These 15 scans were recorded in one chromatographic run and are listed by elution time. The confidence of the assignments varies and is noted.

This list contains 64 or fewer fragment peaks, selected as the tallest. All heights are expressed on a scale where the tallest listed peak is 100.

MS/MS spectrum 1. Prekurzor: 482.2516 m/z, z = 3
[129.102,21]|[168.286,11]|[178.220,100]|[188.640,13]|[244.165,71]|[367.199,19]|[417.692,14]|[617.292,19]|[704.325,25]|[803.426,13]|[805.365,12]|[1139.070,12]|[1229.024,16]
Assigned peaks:
244.165	y(2) +PK
617.292	y(6)
704.325	y(7) +S
129.102	y(1)-H2O
Peptide candidates:
1) KEQIK(+114.04)SSGNDPK (toss-up, 60%)
2) K(+114.04)EQIKSSGNDPK (long shot, 30%)
These differ only in where the modification sits.
Protein match: DNA-dependent metalloprotease SPRTN (SPRTN, Q9H040); Taxon: Homo sapiens

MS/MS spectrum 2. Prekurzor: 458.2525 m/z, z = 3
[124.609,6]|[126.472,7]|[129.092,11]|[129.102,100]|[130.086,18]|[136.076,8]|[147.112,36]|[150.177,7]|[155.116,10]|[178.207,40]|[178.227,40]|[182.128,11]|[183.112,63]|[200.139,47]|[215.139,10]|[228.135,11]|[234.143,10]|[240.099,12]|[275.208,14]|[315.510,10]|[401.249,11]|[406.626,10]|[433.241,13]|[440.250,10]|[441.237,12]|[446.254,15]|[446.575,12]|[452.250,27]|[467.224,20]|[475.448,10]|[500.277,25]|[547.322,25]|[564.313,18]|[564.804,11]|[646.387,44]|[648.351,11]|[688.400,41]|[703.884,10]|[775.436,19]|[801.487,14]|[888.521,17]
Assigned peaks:
147.112	y(1) +K
275.208	y(2) +K
646.387	y(4) +K(+114.04)E
775.436	y(5) +E
888.521	y(6) +L
228.135	b(2) +QV
129.102	y(1)-H2O
130.086	y(1)-NH3
500.277	y(7)-NH3^2+
564.313	y(8)-H2O^2+
564.804	y(8)-NH3^2+
467.224	b(4)-H2O
200.139	a(2)
452.250	prec-H2O^3+
Peptide candidates:
1) QVEQLEK(+114.04)EKK (very likely, 85%)
2) QVEQLEKEK(+114.04)K (long shot, 15%)
These differ only in where the modification sits.
PTMs: a diglycine remnant of ubiquitin on K7; Protein match: Eukaryotic translation initiation factor 3 subunit A (EIF3A, Q14152); Taxon: Homo sapiens

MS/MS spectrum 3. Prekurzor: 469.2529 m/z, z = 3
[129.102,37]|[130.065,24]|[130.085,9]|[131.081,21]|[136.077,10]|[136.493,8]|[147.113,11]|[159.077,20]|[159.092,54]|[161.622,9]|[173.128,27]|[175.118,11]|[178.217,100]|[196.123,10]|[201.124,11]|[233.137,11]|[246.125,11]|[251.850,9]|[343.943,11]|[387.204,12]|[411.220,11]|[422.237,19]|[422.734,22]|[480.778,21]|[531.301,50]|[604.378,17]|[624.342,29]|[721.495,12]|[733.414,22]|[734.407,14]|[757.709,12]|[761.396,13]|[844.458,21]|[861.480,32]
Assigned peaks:
147.113	y(1) +K
604.378	y(4) +SK(+114.04)K
733.414	y(5) +E
861.480	y(6) +Q
480.778	y(7)^2+ +V
531.301	y(8)^2+ +T
624.342	y(9)^2+ +W
159.077	b(2) +AS
129.102	y(1)-H2O
130.085	y(1)-NH3
844.458	y(6)-NH3
422.237	y(6)-H2O^2+
422.734	y(6)-NH3^2+
131.081	a(2)
173.128	internal TV-CO
201.124	internal TV
387.204	internal WTV
159.092	imm(W)
Peptide candidates:
1) ASWTVQESK(+114.04)KK (likely, 80%)
2) ASWTVQESKK(+114.04)K (long shot, 20%)
These differ only in where the modification sits.
Protein match: E3 ubiquitin-protein ligase RNF213 (RNF213, Q63HN8); Taxon: Homo sapiens

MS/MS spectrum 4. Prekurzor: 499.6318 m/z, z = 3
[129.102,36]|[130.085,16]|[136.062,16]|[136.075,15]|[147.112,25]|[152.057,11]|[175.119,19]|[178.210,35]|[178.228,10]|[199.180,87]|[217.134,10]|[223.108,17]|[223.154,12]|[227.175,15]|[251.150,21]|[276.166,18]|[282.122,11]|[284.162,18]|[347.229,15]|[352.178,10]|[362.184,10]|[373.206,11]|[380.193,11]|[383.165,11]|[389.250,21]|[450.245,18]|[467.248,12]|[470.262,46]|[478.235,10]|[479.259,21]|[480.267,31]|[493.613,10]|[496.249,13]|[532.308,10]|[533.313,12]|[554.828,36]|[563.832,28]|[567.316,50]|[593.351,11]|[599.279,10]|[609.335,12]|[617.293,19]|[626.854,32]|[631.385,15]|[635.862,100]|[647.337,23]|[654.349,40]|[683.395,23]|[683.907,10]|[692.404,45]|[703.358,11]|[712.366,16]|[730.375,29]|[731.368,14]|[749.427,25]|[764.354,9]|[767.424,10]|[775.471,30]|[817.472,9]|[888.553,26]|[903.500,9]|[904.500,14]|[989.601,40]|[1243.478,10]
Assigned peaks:
147.112	y(1) +K
347.229	y(3) +TV
775.471	y(6) +SK(+114.04)V
888.553	y(7) +I
989.601	y(8) +T
563.832	y(9)^2+ +H
635.862	y(11)^2+ +GS
692.404	y(12)^2+ +I
227.175	b(2) +LI
609.335	b(6)
129.102	y(1)-H2O
130.085	y(1)-NH3
554.828	y(9)-H2O^2+
626.854	y(11)-H2O^2+
683.395	y(12)-H2O^2+
567.316	b(10)-NH3^2+
199.180	a(2)
282.122	internal GSH
383.165	internal GSHT
Peptide candidates:
1) LIGSHTISK(+114.04)VTVK (near certain, 99%)
PTMs: a diglycine remnant of ubiquitin on K9; Protein match: E3 ubiquitin-protein ligase UBR4 (UBR4, Q5T4S7); Taxon: Homo sapiens

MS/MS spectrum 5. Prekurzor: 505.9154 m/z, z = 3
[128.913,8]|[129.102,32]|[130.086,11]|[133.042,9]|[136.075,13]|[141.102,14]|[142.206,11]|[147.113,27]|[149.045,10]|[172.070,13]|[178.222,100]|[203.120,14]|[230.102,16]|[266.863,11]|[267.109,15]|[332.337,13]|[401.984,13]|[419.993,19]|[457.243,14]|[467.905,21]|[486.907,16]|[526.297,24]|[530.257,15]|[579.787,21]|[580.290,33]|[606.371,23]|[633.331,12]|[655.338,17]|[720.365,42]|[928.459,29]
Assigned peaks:
147.113	y(1) +K
526.297	y(4) +HEI
655.338	y(5) +E
928.459	y(7) +C(+57.02)I
530.257	y(8)^2+ +M
579.787	y(9)^2+ +V
457.243	b(3) +DK(+114.04)V
129.102	y(1)-H2O
130.086	y(1)-NH3
133.042	imm(C(cam))
Peptide candidates:
1) DK(+114.04)VMC(+57.02)IEHEIK (near certain, 99%)
PTMs: a diglycine remnant of ubiquitin on K2 and carbamidomethylation on C5; Protein match: Signal transducer and activator of transcription 1-alpha/beta (STAT1, P42224); Taxon: Homo sapiens

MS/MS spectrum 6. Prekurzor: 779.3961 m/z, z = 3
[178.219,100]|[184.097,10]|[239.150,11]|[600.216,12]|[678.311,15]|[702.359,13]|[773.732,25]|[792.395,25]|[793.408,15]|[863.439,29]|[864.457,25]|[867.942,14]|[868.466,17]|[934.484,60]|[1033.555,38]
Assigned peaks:
792.395	y(8)
863.439	y(9) +A
934.484	y(10) +A
1033.555	y(11) +V
867.942	y(16)^2+
239.150	b(2)-H2O
773.732	prec-NH3^3+
Peptide candidates:
1) QKDTEPTNFK(+114.04)VAAGTLDASTK (very likely, 85%)
2) QK(+114.04)DTEPTNFKVAAGTLDASTK (long shot, 5%)
These differ only in where the modification sits.
PTMs: a diglycine remnant of ubiquitin on K10; Protein match: Condensin complex subunit 2 (NCAPH, Q15003); Taxon: Homo sapiens

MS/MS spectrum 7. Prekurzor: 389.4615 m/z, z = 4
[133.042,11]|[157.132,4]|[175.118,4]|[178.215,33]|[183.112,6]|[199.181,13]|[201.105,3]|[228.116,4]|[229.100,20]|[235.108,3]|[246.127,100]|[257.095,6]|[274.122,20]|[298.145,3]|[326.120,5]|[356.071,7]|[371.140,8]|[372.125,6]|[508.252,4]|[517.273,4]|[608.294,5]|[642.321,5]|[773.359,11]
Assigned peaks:
175.118	y(1) +R
642.321	y(5)
773.359	y(6) +M
508.252	y(7)^2+ +K(+114.04)
608.294	y(9)^2+ +AE
199.181	a(2)
133.042	imm(C(cam))
Peptide candidates:
1) LLLAEK(+114.04)MGHLC(+57.02)R (very likely, 90%)
PTMs: a diglycine remnant of ubiquitin on K6 and carbamidomethylation on C11; Protein match: Vacuolar protein-sorting-associated protein 36 (VPS36, Q86VN1); Taxon: Homo sapiens

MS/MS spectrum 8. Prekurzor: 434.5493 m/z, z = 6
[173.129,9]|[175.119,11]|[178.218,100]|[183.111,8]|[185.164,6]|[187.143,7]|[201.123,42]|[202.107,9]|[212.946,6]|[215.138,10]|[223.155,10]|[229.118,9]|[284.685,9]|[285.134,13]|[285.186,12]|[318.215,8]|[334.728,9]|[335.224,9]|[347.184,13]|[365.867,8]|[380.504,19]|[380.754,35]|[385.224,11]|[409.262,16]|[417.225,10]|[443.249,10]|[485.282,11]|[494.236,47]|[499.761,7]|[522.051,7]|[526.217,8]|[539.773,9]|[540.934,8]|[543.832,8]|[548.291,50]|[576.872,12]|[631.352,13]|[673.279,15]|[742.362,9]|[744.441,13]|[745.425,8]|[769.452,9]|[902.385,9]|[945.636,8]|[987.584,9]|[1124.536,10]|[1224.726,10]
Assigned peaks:
175.119	y(1) +R
769.452	y(5)
385.224	y(5)^2+
499.761	y(7)^2+ +ND
548.291	y(8)^2+ +P
365.867	y(8)^3+
742.362	y(11)^2+ +C(+57.02)ID
540.934	y(12)^3+ +H
494.236	b(4)
539.773	y(8)-NH3^2+
347.184	b(3)-H2O
223.155	a(2)
Peptide candidates:
1) HLNEIDLFHC(+57.02)IDPNDSK(+114.04)HKR (likely, 70%)
2) HLNEIDLFHC(+57.02)IDPNDSKHK(+114.04)R (long shot, 20%)
These differ only in where the modification sits.
Protein match: Prostaglandin E synthase 3 (PTGES3, Q15185); Taxon: Homo sapiens

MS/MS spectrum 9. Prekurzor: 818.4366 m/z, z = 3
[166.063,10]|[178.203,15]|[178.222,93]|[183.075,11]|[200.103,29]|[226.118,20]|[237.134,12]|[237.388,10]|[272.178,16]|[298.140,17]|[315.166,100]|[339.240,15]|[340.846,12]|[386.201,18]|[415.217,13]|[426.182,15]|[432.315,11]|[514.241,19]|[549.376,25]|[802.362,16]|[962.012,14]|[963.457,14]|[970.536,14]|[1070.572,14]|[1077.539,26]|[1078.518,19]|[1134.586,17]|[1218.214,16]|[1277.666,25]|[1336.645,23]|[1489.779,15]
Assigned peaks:
315.166	y(3) +PQA
386.201	y(4) +A
1277.666	y(13)
200.103	b(2) +AQ
514.241	b(5) +GWA
970.536	b(18)^2+
298.140	y(3)-NH3
183.075	b(2)-NH3
426.182	b(4)-NH3
962.012	b(18)-NH3^2+
Peptide candidates:
1) AQGWAPLK(+114.04)PLPPSAKDPAQAPQA (likely, 70%)
2) AQGWAPLKPLPPSAK(+114.04)DPAQAPQA (long shot, 20%)
These differ only in where the modification sits.
Protein match: Copine-1 (CPNE1, Q99829); Taxon: Homo sapiens

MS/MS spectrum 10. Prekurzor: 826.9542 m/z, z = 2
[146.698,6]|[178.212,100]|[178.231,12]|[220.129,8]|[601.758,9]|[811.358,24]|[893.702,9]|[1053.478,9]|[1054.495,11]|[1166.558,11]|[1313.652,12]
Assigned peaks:
811.358	y(7)
1053.478	y(8) +K(+114.04)
1166.558	y(9) +L
1313.652	y(10) +F
Peptide candidates:
1) LLLFLK(+114.04)GFSESER (very likely, 90%)
PTMs: a diglycine remnant of ubiquitin on K6; Protein match: eIF5-mimic protein 2 (BZW1, Q7L1Q6); Taxon: Homo sapiens

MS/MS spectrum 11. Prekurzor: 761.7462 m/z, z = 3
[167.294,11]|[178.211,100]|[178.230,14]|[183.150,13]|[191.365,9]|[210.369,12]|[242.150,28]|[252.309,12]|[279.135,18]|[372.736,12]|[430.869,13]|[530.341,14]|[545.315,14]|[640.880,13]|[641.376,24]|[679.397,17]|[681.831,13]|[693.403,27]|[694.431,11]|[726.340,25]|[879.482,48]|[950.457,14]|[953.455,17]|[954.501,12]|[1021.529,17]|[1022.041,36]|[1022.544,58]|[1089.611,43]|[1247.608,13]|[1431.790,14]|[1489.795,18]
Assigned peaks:
530.341	y(3) +K(+114.04)LR
693.403	y(4) +Y
879.482	y(5) +W
1089.611	y(7) +PL
545.315	y(7)^2+
1431.790	y(10) +DLN
1021.529	y(16)^2+
242.150	b(2) +IQ
950.457	b(9)-NH3
Peptide candidates:
1) IQPQSLQGDLNPLWYK(+114.04)LR (very likely, 90%)
PTMs: a diglycine remnant of ubiquitin on K16; Protein match: Protein kintoun (DNAAF2, Q9NVR5); Taxon: Homo sapiens

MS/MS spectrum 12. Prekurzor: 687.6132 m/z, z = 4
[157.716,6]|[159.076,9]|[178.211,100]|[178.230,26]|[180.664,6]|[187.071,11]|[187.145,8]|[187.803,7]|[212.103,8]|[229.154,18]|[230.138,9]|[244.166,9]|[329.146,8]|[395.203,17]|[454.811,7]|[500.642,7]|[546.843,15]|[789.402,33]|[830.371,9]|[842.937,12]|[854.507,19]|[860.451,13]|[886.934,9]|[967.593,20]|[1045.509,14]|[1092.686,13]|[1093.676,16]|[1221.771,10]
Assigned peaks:
789.402	y(7)
395.203	y(7)^2+
860.451	y(8) +A
1045.509	y(10) +GQ
187.071	b(2) +DA
329.146	b(4) +AA
159.076	a(2)
Peptide candidates:
1) DAAAVGNHVAK(+114.04)LLQSIGQAPESISEK (toss-up, 60%)

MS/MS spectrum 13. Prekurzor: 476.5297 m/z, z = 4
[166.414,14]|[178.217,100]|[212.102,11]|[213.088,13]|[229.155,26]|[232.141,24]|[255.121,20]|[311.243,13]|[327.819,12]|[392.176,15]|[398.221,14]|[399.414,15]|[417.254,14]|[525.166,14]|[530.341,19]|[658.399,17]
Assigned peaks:
417.254	y(2) +K(+114.04)R
530.341	y(3) +L
658.399	y(4) +Q
398.221	b(3) +FLH
Peptide candidates:
1) FLHFPYLLTLQLK(+114.04)R (very likely, 90%)
PTMs: a diglycine remnant of ubiquitin on K13; Protein match: Ubiquitin carboxyl-terminal hydrolase 47 (USP47, Q96K76); Taxon: Homo sapiens

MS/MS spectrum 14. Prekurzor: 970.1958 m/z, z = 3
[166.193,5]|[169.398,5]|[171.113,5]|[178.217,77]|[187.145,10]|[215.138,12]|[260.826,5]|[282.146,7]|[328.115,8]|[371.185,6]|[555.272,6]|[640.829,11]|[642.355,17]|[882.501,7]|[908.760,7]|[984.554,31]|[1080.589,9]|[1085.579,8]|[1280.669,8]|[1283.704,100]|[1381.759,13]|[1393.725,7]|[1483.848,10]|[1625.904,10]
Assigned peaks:
984.554	y(8)
1283.704	y(11) +PTT
642.355	y(11)^2+
1483.848	y(13) +SL
215.138	b(2) +LT
1625.904	b(14)
1381.759	b(24)^2+
187.145	a(2)
171.113	internal LG
Peptide candidates:
1) LTPTSK(+114.04)QLLAEESLPTTPFYFILGK (toss-up, 60%)

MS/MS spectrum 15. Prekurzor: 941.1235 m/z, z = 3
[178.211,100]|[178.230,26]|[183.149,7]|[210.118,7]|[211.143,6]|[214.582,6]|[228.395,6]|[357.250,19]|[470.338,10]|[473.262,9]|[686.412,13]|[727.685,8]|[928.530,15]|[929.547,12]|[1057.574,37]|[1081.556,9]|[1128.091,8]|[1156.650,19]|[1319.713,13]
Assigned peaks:
357.250	y(3) +PIK
470.338	y(4) +L
686.412	y(6) +TD
928.530	y(8) +EI
1057.574	y(9) +E
1156.650	y(10) +V
1319.713	y(11) +Y
1081.556	b(9)
183.149	internal LP-CO
211.143	internal LP
Peptide candidates:
1) (-17.03)-QAVAK(+114.04)MVQQC(+57.02)C(+57.02)TYVEEITDLPIK (very likely, 90%)
PTMs: cyclisation to pyroglutamate on the N-terminus, a diglycine remnant of ubiquitin on K5, carbamidomethylation on C10 and carbamidomethylation on C11; Protein match: 26S proteasome non-ATPase regulatory subunit 12 (PSMD12, O00232); Taxon: Homo sapiens

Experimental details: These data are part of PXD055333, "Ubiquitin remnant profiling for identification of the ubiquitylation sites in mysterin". Species sampled: Homo sapiens. Sample details: strain: HEK293T; material: cells; genotype: mysterin wild type overexpression; extract: K-ε-GG ubiquitin remnant peptide enrichment. Protein cleavage by trypsin. The instrument was Orbitrap Fusion Lumos, and the fragmentation method was HCD.